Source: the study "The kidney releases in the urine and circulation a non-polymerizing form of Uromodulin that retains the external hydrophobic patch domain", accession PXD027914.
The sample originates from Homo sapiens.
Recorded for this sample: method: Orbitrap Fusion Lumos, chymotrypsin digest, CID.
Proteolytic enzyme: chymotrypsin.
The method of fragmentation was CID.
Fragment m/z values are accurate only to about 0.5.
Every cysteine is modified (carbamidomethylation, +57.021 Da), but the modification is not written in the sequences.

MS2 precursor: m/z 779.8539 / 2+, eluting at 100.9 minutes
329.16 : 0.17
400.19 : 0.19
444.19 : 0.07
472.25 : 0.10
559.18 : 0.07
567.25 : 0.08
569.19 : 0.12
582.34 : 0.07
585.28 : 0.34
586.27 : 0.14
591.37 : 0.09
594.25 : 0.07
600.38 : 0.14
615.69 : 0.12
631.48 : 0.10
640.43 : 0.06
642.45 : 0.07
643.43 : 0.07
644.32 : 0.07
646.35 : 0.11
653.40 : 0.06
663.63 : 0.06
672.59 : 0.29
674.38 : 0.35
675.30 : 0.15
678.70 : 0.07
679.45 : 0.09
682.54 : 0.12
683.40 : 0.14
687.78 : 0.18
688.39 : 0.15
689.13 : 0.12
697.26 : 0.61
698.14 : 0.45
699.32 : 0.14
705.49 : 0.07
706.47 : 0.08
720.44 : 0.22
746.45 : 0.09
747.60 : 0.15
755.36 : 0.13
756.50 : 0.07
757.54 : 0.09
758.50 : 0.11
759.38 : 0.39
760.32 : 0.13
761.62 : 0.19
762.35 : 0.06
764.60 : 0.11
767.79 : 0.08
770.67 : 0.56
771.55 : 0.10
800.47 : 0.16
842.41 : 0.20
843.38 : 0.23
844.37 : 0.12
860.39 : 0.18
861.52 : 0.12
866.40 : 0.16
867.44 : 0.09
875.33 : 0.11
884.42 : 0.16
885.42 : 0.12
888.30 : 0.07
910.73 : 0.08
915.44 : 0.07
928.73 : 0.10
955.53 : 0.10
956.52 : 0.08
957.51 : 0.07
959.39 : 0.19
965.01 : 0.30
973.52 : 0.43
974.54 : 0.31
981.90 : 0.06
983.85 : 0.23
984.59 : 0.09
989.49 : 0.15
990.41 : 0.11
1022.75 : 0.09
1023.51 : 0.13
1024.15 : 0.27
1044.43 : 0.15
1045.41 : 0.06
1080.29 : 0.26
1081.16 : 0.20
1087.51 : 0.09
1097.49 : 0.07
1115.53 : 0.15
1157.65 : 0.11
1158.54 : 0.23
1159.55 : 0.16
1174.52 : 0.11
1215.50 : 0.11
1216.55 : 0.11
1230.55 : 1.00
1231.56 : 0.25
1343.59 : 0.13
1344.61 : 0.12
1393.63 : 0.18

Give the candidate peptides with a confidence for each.
TIKESDWLGESM(ox)F [strong, 90%]

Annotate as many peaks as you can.
400.19 y3
1087.51 y9
472.25 b4
559.18 b5
674.38 b6
860.39 b7
973.52 b8
1393.63 b12
697.26 b12^2+
842.41 b7-18
843.38 b7-17
955.53 b8-18
444.19 a4
770.67 precursor-18^2+
675.30 b6 iso1
844.37 b7-17 iso1
861.52 b7 iso1
974.54 b8 iso1

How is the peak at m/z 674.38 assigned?
Ion: b6. m/z: 674.38. Corresponds to the first 6 residues (TIKESD), charge 1+.

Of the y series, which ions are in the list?
y3 and y9.

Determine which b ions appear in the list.
b4, b5, b6, b7, b8 and b12.